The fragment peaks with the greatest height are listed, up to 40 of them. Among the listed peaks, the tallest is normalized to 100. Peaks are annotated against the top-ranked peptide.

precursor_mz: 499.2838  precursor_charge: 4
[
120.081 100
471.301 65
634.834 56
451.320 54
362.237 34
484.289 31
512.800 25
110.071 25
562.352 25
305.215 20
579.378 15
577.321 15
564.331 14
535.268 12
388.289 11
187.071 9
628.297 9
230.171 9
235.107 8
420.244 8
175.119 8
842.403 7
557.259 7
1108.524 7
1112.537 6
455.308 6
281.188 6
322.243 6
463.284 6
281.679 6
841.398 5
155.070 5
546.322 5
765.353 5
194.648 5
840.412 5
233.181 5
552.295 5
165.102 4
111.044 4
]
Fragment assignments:
imm. F: 120.08
b6(2+): 634.83
y1: 451.32
b3(2+): 484.29
b4(2+): 512.80
y2-NH3: 562.35
tag ion: 305.22
y2: 579.38
b5(2+): 577.32
b2: 535.27
int GE: 187.07
b1: 420.24
y2-NH3(2+): 281.68
Best match: (+304.21)-DDK(+304.21)GEDFQK(+304.21), probability 90%
Precursor error: +6.2 ppm
Matched intensity: 57%
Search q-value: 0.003
From protein: R3H domain-containing protein 1 (R3HDM1, Q15032)
Location: 244-252
Taxon: Homo sapiens

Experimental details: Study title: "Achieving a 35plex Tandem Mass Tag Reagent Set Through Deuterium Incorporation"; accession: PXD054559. The sample comes from Homo sapiens. Peptides were generated by digestion with trypsin. Fragmentation by HCD.